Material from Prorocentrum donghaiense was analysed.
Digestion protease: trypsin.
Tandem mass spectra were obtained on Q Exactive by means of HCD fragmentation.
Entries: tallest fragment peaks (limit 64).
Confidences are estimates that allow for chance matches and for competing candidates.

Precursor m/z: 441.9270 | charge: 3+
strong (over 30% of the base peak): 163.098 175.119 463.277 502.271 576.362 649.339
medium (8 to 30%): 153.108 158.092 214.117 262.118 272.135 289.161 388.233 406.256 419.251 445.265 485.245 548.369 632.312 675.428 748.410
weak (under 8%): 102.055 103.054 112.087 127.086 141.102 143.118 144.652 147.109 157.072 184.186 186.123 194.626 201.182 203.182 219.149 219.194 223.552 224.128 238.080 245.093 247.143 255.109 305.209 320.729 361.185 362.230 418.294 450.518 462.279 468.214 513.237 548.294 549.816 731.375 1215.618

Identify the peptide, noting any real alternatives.
(itraq8)-TGIVFNVNR (99%)

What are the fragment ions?
175.119 (y1), 289.161 (y2), 388.233 (y3), 502.271 (y4), 649.339 (y5), 748.410 (y6), 406.256 (b1), 463.277 (b2), 576.362 (b3), 675.428 (b4), 158.092 (y1-NH3), 272.135 (y2-NH3), 485.245 (y4-NH3), 632.312 (y5-NH3), 731.375 (y6-NH3), 445.265 (b2-H2O), 548.369 (a3), 186.123 (int(NV-CO)), 214.117 (int(NV)), 219.149 (int(VF-CO)), 247.143 (int(VF)), 262.118 (int(FN)), 361.185 (int(VFN)), 112.087 (imm(R-NH3)), 305.209 (whole tag)

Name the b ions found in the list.
b1, b2, b3 and b4.

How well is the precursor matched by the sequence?
Theoretical m/z 441.9277; mass error -1.6 ppm.